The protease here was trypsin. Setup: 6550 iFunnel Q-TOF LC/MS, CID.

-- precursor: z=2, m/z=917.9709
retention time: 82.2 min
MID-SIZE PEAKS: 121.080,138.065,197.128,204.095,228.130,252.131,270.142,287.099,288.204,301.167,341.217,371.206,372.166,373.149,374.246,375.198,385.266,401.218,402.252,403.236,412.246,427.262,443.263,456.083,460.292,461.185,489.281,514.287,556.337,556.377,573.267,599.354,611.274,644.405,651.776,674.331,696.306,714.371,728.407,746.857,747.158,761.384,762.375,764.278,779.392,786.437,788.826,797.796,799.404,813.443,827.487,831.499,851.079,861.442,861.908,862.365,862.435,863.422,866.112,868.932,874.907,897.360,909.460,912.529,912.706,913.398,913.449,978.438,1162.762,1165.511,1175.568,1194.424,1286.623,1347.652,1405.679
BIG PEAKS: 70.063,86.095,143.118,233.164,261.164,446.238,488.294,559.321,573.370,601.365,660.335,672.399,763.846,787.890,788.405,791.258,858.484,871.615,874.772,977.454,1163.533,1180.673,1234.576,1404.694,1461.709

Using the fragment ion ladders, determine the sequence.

Precursor at m/z 917.9709 and 2+, hence neutral mass 1833.927 Da.

y series (read from the C-terminus; start 19.018, water plus a proton):
y2 288.204: +269.186 = tentatively L/I + R, order unknown
y3 402.252: +114.048 = N
y5 660.335: +258.083 = maybe E + E
y6 761.384: +101.049 = T
y7 862.435: +101.051 = T
y8 977.454: +115.019 = D
y9 1163.533: +186.079 = W
y10 1234.576: +71.043 = A
y11 1347.652: +113.076 = L/I
y? 1461.709: +114.057 = maybe N, or G + G
From the last y ion up to MH+: 373.23 = an unread stretch

b series, read from the N-terminus, starting from a proton (1.007):
b2 261.164: +260.157 = tentatively F + L/I, order unknown
b3 374.246: +113.082 = L/I
b? 488.294: +114.048 = maybe N, or G + G
b? 601.365: +113.071 = L/I
b? 672.399: +71.034 = A
b? 858.484: +186.085 = W

Together the steps give [260.157 Da]L[114.048 Da]LAWDTT[258.083 Da]N[269.186 Da], with each open stretch written as its mass. L stands for leucine or isoleucine, which have the same mass.

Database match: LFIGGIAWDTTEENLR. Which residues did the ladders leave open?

The gap of 260.157 is LF, calculated 260.152.
The gap of 114.048 is GG, calculated 114.043.
The gap of 258.083 is EE, calculated 258.085.
The gap of 269.186 is LR, calculated 269.185.
Its calculated mass is 1833.926 Da, and the precursor gives 1833.927.

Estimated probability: 99%
Fragment ions: 288.204: y2 +LR | 402.252: y3 +N | 660.335: y5 +EE | 761.384: y6 +T | 862.435: y7 +T | 977.454: y8 +D | 1163.533: y9 +W | 1234.576: y10 +A | 1347.652: y11 +I | 674.331: y11++ | 1404.694: y12 +G | 1461.709: y13 +G | 787.890: y14++ +I | 861.442: y15++ +F | 261.164: b2 +LF | 374.246: b3 +I | 488.294: b5 +GG | 601.365: b6 +I | 672.399: b7 +A | 858.484: b8 +W | 573.267: y9-H2O++ | 779.392: y14-NH3++ | 1286.623: b12-H2O | 233.164: a2 | 460.292: a5 | 909.460: precursor-NH3++ | 86.095: imm(L/I)